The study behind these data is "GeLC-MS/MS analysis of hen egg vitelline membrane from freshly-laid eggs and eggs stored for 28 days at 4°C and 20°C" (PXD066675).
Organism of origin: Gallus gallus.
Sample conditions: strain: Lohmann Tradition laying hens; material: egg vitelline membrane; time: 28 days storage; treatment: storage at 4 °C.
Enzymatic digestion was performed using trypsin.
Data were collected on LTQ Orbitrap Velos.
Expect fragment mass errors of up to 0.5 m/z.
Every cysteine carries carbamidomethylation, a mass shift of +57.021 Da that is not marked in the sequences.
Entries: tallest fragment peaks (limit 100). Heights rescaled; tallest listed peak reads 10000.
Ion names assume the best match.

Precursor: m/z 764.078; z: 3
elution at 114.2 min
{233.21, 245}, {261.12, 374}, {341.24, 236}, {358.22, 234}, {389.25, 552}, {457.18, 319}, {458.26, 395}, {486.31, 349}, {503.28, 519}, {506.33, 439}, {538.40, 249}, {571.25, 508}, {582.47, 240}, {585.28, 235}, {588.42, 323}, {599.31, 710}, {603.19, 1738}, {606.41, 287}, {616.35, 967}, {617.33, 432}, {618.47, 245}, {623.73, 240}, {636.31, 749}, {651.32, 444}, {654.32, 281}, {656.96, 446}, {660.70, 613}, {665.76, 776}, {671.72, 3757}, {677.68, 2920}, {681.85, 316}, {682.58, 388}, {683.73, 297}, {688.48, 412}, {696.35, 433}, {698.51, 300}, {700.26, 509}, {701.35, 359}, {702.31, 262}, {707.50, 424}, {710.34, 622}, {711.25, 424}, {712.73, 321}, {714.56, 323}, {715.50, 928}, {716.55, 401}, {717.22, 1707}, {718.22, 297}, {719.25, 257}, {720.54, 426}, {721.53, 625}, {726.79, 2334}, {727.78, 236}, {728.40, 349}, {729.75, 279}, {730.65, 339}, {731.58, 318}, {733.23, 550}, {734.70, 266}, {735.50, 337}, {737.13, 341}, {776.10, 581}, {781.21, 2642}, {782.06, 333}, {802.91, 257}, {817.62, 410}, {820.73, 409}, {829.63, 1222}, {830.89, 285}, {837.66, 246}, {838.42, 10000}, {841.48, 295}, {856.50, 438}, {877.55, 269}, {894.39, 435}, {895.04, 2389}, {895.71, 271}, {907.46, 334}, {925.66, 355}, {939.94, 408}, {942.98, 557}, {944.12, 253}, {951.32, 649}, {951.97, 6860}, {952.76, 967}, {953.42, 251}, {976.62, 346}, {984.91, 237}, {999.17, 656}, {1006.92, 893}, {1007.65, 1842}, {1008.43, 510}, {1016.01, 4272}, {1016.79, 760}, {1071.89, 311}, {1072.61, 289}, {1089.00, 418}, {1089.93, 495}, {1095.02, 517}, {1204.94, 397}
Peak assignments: y15^2 (838.42), y17^2 (951.97), y18^2 (1016.01), y18-H2O^3 or y18-NH3^3 (671.72), y18^3 (677.68), y14^2 (781.21), y19^3 (726.79), y10^2 (603.19), y12^2 (717.22), b5 (616.35), y18-H2O^2 or y18-NH3^2 (1006.92), y5 (636.31), b3 (389.25), b4 (503.28), b5 isotope (617.33), b2 (261.12), y8 (976.62), y7 (877.55), a2 (233.21)
Ranking:
* IFQNLNGALDEVVLKFENAR [99%]
Modifications: none | Calculated mass: 2289.2117 Da | Matched intensity: 53% | Bonds covered: 11 of 19 | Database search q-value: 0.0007 | Protein's organism: Gallus gallus